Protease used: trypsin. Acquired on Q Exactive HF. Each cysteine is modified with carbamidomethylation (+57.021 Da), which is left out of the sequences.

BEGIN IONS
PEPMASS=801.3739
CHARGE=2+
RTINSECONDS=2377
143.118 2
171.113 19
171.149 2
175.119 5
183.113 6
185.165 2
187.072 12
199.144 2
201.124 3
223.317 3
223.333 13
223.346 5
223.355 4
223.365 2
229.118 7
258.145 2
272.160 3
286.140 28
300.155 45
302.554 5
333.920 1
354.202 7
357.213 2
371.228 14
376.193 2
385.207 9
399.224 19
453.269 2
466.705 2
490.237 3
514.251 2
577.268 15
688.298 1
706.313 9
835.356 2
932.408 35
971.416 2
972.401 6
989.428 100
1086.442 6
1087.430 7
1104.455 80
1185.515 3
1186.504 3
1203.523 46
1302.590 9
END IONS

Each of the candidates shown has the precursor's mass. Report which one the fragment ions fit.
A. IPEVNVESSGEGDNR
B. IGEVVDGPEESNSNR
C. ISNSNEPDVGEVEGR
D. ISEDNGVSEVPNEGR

B, peptide IGEVVDGPEESNSNR. Count of matched b and y ions: 1 for A, 15 for B, 2 for C and 2 for D.

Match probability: 0.99
Peak annotations:
- a2, 143.118
- b2, 171.113
- internal VV-CO, 171.149
- y1, 175.119
- internal GE, 187.072
- internal VV, 199.144
- internal EV-CO, 201.124
- internal EV, 229.118
- a3, 272.160
- internal GEV, 286.140
- b3, 300.155
- a4, 371.228
- y3, 376.193
- internal GEVV, 385.207
- b4, 399.224
- y8++, 466.705
- y4, 490.237
- y5, 577.268
- y6-H2O, 688.298
- y6, 706.313
- y7, 835.356
- y8, 932.408
- y9-H2O, 971.416
- y9-NH3, 972.401
- y9, 989.428
- y10-H2O, 1086.442
- y10-NH3, 1087.430
- y10, 1104.455
- y11-H2O, 1185.515
- y11-NH3, 1186.504
- y11, 1203.523
- y12, 1302.590